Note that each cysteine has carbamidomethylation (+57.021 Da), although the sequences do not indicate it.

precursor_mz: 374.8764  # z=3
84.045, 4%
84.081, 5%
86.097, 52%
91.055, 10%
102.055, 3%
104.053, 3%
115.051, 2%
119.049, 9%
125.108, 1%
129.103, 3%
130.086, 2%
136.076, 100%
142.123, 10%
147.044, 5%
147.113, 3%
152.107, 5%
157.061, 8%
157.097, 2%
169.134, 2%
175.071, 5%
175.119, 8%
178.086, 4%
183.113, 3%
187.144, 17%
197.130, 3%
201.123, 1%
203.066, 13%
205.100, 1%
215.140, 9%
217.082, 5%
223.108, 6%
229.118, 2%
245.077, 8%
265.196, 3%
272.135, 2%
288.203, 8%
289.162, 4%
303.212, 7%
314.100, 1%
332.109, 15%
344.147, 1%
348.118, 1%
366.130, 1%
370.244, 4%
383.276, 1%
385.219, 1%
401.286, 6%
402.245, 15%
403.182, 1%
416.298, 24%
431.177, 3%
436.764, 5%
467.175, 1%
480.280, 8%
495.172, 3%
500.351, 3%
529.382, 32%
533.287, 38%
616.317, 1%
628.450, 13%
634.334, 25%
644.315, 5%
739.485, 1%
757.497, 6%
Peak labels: 136.076 = Y immonium; 86.097 = L/I immonium; 529.382 = y4; 416.298 = y3; 332.109 = internal SDE; 203.066 = internal SD; 628.450 = y5; 245.077 = internal DE; 480.280 = y8^2; 303.212 = y2; 757.497 = y6; 223.108 = a2; 175.071 = internal SD-28; 84.081 = K-17 immonium; 436.764 = y7^2; 217.082 = internal DE-28; 370.244 = y6-18^2; 84.045 = E-18 immonium; 431.177 = internal SDEV; 102.055 = E immonium; 495.172 = b4; 265.196 = y4^2; 147.113 = y1; 129.103 = y1-18; 229.118 = internal EV; 130.086 = y1-17; 201.123 = internal EV-28; 366.130 = b3; 348.118 = b3-18; 314.100 = internal SDE-18; 344.147 = internal DEV; 383.276 = internal IIR; 739.485 = y6-18; 467.175 = a4
Rank 1: YSDEVIIRK
Conf.: confident
Modifications: none
Formula: C50H83N13O16
Calculated mass: 1121.6081 Da
Bonds covered: 8 of 8
Protein match: Large ribosomal subunit protein uL6 (rplF, P56034)
Taxon: Helicobacter pylori
Measured neutral mass: 1121.607 Da
Residues the ladder does not order: none

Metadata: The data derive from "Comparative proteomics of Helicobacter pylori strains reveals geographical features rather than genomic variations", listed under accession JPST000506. Experimental condition: organism: Helicobacter pylori. The protease here was trypsin.